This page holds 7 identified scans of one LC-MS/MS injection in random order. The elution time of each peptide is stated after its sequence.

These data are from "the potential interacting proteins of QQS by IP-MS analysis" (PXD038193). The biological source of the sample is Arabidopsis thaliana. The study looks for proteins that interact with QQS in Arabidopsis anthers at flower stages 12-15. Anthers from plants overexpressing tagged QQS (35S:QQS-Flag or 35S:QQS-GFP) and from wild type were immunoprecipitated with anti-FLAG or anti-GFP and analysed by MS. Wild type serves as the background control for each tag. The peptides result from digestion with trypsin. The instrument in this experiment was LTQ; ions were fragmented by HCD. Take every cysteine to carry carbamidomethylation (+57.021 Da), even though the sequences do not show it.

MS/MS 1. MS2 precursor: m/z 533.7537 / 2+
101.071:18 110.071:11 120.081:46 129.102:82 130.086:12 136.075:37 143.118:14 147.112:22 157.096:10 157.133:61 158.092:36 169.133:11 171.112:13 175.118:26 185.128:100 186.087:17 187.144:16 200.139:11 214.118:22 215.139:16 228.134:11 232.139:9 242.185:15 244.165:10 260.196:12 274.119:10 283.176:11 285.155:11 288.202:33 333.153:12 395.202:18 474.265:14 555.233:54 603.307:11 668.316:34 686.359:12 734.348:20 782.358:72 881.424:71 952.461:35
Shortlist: {"NAFMEADLR": "99%"}
Labelled peaks: 881.42 = y7 | 120.08 = imm F | 158.09 = a2 | 952.46 = y8 | 288.20 = y2 | 175.12 = y1 | 734.35 = y6 | 186.09 = b2 | 474.27 = y4 | 333.15 = b3 | 603.31 = y5
RT (min): 27.1

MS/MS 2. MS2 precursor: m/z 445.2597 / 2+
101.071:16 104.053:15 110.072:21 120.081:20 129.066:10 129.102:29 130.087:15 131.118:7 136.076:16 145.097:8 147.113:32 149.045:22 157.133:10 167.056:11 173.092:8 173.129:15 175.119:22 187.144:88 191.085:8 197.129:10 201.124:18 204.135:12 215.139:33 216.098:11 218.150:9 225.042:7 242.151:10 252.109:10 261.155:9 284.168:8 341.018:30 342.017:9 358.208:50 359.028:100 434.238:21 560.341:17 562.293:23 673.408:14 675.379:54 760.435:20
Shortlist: {"TILQATSR": "98%"}
Labelled peaks: 187.14 = a2 | 675.38 = y6 | 215.14 = b2 | 562.29 = y5 | 175.12 = y1 | 434.24 = y4 | 101.07 = imm Q | 197.13 = b2-H2O
RT (min): 12.5

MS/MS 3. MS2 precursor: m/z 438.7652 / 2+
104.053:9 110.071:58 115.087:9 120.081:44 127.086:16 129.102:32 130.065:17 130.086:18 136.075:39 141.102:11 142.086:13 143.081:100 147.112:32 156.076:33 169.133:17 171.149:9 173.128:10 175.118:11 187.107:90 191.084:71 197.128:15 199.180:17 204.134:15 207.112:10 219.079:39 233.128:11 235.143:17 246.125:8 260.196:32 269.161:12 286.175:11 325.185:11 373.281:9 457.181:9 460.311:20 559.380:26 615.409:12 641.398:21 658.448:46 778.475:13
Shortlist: {"SMVVSILK": "99%"}
Labelled peaks: 191.08 = a2 | 658.45 = y6 | 219.08 = b2 | 129.10 = y1-H2O | 147.11 = y1 | 260.20 = y2 | 559.38 = y5 | 460.31 = y4 | 130.09 = y1-NH3 | 286.18 = internal-VVS | 104.05 = imm M | 373.28 = y3
RT (min): 33.7

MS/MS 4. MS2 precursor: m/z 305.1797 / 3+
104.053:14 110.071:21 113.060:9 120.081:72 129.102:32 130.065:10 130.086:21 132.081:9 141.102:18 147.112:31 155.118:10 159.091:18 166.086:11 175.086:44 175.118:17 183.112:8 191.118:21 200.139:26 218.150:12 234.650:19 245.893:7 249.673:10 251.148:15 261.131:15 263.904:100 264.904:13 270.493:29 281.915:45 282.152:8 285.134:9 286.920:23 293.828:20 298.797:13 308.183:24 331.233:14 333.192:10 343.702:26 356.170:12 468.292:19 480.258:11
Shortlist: {"NIAFHLAK": "99%"}
Labelled peaks: 120.08 = imm F | 129.10 = y1-H2O | 147.11 = y1 | 200.14 = a2 | 343.70 = y6 2+ | 308.18 = y5 2+ | 110.07 = imm H | 130.09 = y1-NH3 | 468.29 = y4 | 234.65 = y4 2+ | 331.23 = y3 | 218.15 = y2 | 356.17 = internal-AFH
RT (min): 22.7

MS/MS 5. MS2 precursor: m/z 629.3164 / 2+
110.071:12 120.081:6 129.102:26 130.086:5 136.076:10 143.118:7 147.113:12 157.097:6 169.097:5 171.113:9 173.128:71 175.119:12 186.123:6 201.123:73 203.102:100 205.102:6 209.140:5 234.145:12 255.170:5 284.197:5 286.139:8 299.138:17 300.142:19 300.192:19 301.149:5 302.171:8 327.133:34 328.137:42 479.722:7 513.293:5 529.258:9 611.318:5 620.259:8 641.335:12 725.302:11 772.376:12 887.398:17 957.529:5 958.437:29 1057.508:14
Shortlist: {"SLVADMGNHVSK": "99%"}
Labelled peaks: 201.12 = b2 | 173.13 = a2 | 958.44 = y9 | 129.10 = y1-H2O | 300.19 = b3 | 887.40 = y8 | 1057.51 = y10 | 147.11 = y1 | 772.38 = y7 | 234.15 = y2 | 641.34 = y6 | 110.07 = imm H | 529.26 = y10 2+ | 171.11 = internal-VA | 286.14 = internal-VAD | 479.72 = y9 2+ | 143.12 = internal-VA-CO | 284.20 = internal-LVA | 130.09 = y1-NH3
RT (min): 18.2

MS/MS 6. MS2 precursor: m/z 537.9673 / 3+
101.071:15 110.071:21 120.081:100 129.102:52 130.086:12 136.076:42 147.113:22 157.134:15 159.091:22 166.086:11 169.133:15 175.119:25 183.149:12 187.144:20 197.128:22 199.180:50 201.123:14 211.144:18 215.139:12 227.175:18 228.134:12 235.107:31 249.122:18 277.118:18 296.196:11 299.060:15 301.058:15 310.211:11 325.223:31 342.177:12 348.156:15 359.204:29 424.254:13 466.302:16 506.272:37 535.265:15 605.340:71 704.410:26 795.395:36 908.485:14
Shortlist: {"IPINQDNIVVFPSR": "99%"}
Labelled peaks: 120.08 = imm F | 605.34 = y5 | 506.27 = y4 | 795.40 = b7 | 359.20 = y3 | 704.41 = y6 | 175.12 = y1 | 211.14 = b2 | 101.07 = imm Q | 908.49 = b8 | 342.18 = y3-NH3 | 183.15 = a2
RT (min): 44.1

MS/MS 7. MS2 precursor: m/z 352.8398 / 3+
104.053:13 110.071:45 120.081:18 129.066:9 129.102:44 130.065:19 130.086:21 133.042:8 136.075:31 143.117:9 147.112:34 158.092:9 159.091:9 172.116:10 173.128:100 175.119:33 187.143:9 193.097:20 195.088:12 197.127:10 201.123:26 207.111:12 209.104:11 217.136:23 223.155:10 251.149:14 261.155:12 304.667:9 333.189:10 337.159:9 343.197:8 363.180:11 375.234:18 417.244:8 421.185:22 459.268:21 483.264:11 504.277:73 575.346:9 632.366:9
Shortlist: {"AAHGWLCNK": "99%"}
Labelled peaks: 110.07 = imm H | 129.10 = y1-H2O | 147.11 = y1 | 421.19 = y3 | 130.09 = y1-NH3 | 261.16 = y2 | 159.09 = imm W | 337.16 = b4 | 133.04 = imm C(cam)
RT (min): 12.2